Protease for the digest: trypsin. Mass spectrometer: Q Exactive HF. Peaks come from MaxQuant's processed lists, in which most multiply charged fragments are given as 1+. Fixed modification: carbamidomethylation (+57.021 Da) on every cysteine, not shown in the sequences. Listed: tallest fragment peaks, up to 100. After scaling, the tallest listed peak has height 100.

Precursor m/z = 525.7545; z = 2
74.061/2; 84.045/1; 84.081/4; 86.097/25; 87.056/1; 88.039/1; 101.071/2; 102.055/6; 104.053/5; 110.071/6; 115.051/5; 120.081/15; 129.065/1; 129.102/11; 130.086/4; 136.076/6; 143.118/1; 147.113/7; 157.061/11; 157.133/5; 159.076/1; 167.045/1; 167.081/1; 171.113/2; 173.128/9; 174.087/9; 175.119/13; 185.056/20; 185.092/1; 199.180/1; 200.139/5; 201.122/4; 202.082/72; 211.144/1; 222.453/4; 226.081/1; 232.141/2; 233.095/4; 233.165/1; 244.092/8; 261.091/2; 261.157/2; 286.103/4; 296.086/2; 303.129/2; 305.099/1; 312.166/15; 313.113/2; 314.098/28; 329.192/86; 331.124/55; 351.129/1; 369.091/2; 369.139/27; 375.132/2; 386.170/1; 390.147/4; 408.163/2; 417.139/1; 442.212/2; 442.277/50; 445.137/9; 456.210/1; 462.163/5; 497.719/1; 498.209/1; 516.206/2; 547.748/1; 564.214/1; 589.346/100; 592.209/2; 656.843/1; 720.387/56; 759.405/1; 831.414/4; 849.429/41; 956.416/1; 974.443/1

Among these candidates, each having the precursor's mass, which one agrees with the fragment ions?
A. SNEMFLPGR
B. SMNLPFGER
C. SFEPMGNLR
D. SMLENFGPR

A - SNEMFLPGR. The counts of b and y ions that match are 10 for A, 1 for B, 1 for C and 2 for D.

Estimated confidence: 0.99
Assignments: {"y5": 589.346, "y3": 329.192, "b2": 202.082, "y6": 720.387, "b3": 331.124, "y4": 442.277, "y7": 849.429, "b3-NH3": 314.098, "imm L/I": 86.097, "b2-NH3": 185.056, "y3-NH3": 312.166, "imm F": 120.081, "y1": 175.119, "a2": 174.087, "b4-NH3": 445.137, "int. NE": 244.092, "imm E": 102.055, "imm M": 104.053, "b4": 462.163, "y7-H2O": 831.414, "int. EM-CO": 233.095, "a3": 303.129, "b3-H2O": 313.113, "int. EM": 261.091, "y2": 232.141, "b5-NH3": 592.209, "int. NEM": 375.132, "int. LP": 211.144, "imm N": 87.056, "imm E-H2O": 84.045, "int. NE-H2O": 226.081}